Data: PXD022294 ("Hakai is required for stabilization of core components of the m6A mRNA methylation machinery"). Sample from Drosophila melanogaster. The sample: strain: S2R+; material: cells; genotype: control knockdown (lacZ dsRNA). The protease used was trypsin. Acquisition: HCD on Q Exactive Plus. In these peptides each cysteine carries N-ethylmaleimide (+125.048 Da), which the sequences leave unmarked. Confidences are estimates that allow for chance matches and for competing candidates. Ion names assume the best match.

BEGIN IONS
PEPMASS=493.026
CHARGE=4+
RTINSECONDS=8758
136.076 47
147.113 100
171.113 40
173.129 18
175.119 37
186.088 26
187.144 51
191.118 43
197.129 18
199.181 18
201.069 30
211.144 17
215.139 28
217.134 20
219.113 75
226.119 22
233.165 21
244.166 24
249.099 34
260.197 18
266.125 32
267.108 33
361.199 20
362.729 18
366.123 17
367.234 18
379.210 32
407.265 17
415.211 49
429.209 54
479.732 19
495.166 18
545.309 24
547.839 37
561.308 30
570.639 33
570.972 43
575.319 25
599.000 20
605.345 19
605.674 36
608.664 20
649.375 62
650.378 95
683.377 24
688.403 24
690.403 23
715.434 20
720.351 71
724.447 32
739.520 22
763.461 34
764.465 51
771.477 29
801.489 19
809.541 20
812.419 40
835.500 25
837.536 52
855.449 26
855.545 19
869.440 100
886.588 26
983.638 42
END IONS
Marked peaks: 147.11 y1, 720.35 b5, 429.21 b6++, 187.14 y3++, 570.97 b13+++ isotope, 983.64 y8, 547.84 y9-H2O++, 249.10 b2-NH3, 570.64 b13+++, 266.13 b2, 724.45 PFLRPL internal, 379.21 b3, 855.45 b13++, 886.59 y7, 739.52 y6, 361.20 b3-H2O, 495.17 CHE internal, 260.20 y2
Sequences that fit:
  HQLLCHEPFLRPLLK, probability 0.99
Modified residues: only the fixed ones; Elemental formula: C92H145N25O21S; Calculated monoisotopic mass: 1968.0768 Da; Matched intensity: 32%; Cleavages seen: 10 of 14